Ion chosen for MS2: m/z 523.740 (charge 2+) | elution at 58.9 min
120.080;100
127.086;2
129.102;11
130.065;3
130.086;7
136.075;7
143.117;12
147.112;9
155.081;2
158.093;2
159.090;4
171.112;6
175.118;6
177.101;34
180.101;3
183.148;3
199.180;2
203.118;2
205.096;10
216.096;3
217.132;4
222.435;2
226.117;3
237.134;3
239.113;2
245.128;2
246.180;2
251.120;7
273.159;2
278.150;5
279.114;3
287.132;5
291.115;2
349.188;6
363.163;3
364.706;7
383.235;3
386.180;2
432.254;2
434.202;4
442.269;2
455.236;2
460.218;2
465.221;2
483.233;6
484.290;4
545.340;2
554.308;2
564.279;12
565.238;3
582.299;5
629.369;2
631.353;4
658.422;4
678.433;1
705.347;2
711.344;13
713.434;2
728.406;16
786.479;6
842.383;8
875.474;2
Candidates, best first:
#1 GFMFSQAMK - 0.99
Calculated mass: 1045.4725 Da
Share of listed intensity explained: 60%
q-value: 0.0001
From protein: A-kinase anchor protein 10, mitochondrial (Akap10, O88845)
Measured neutral mass: 1045.465 Da
Assigned peaks:
- 147.112: y1
- 278.150: y2
- 349.188: y3
- 564.279: y5
- 711.344: y6
- 842.383: y7
- 205.096: b2
- 129.102: y1-H2O
- 130.086: y1-NH3
- 460.218: y4-NH3
- 177.101: a2
- 216.096: int SQ
- 251.120: int FM-CO
- 279.114: int FM
- 287.132: int SQA
- 363.163: int FSQ
- 434.202: int FSQA
- 120.080: imm(F)

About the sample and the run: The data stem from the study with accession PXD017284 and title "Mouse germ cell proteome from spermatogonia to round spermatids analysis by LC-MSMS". Taxonomy: Mus musculus. Sample details: material: male germ cells; fraction: fraction 5. The proteins were cleaved with trypsin. The measurements used Q Exactive HF as the mass spectrometer and HCD for fragmentation.